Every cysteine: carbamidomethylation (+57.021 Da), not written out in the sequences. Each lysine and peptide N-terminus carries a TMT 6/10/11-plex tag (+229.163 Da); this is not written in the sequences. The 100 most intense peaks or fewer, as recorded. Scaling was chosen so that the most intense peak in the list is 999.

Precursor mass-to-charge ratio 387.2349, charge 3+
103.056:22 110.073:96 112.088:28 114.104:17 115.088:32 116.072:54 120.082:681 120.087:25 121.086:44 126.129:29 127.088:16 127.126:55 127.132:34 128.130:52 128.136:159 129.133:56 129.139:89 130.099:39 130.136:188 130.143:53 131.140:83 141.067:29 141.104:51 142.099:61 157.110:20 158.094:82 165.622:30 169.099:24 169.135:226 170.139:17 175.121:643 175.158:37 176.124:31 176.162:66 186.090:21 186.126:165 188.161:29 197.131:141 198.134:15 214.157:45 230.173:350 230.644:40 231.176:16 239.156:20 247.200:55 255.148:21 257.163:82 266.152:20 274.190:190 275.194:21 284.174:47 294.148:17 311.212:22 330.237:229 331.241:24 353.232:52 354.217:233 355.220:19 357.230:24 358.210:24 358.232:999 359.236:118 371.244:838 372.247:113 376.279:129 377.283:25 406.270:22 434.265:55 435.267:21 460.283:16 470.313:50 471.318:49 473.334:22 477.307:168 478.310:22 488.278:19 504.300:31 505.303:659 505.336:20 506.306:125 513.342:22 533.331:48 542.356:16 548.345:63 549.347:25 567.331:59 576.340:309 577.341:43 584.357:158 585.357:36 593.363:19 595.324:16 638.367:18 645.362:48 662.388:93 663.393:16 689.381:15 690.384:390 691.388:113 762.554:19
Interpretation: QFANVPVR (prob. 99%)
Mods: only the fixed ones
Formula: C50[13C]4H87N14[15N]O13
Error: +10.0 ppm
Intensity explained: 85%
Backbone bonds with an ion: 7 of 7
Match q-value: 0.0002
From protein: Trichohyalin (Tchh, A0A0B4J1F9)
Protein positions: 1575-1582
Neutral mass: 1158.683 Da
Order not fixed by the main ion series: none
Assigned peaks:
175.12 → y(1)+
274.19 → y(2)+
371.24 → y(3)+
186.13 → y(3)++
470.31 → y(4)+
584.36 → y(5)+
358.23 → b(1)+
505.30 → b(2)+
576.34 → b(3)+
690.38 → b(4)+
157.11 → y(1)-H2O+
158.09 → y(1)-NH3+
257.16 → y(2)-NH3+
353.23 → y(3)-H2O+
354.22 → y(3)-NH3+
567.33 → y(5)-NH3+
638.37 → y(6)-NH3+
488.28 → b(2)-NH3+
330.24 → a(1)+
477.31 → a(2)+
548.35 → a(3)+
662.39 → a(4)+
169.14 → internal-VP-CO
186.09 → internal-AN
197.13 → internal-VP
112.09 → imm R-NH3
120.08 → imm F
230.17 → tag ion
126.13 → reporter ion
127.13 → reporter ion
127.13 → reporter ion
128.13 → reporter ion
128.14 → reporter ion
129.13 → reporter ion
129.14 → reporter ion
130.14 → reporter ion
130.14 → reporter ion
131.14 → reporter ion
121.09 → imm F isotope
170.14 → internal-VP-CO isotope
176.12 → y(1)+ isotope
198.13 → internal-VP isotope
231.18 → tag ion isotope
275.19 → y(2)+ isotope
331.24 → a(1)+ isotope
355.22 → y(3)-NH3+ isotope
359.24 → b(1)+ isotope
372.25 → y(3)+ isotope
478.31 → a(2)+ isotope
506.31 → b(2)+ isotope
549.35 → a(3)+ isotope
577.34 → b(3)+ isotope
585.36 → y(5)+ isotope
663.39 → a(4)+ isotope
691.39 → b(4)+ isotope

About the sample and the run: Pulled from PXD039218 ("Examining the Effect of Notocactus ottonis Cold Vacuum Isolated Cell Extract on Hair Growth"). Sample conditions: organism: Mus musculus; material: skin; treatment: vehicle (propylene glycol, ethanol, water); time: 1 week; fraction: 4. Peptides were produced with trypsin as the protease. Precursors were fragmented using HCD; instrument: Q Exactive.